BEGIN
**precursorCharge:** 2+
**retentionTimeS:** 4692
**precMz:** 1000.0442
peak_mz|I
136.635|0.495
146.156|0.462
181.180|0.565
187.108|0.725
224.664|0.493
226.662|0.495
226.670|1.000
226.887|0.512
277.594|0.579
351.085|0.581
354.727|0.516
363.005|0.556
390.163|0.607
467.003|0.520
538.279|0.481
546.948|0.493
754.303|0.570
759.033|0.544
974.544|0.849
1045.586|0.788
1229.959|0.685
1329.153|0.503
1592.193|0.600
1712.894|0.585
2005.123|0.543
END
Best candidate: (+304.21)-LEGELQAPDLELSLPA - uncertain, 60%; something else - uncertain, 40%
Observed mass: 1998.074 Da
Peak annotations:
ion	m/z
y2	187.108
b6	974.544
b7	1045.586

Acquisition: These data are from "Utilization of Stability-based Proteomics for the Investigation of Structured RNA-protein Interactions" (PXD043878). Material from Homo sapiens was analysed. Sample details: strain: LNCaP; material: nuclear lysate. The protease used was trypsin. Which instrument and fragmentation? Orbitrap Exploris 480 and HCD.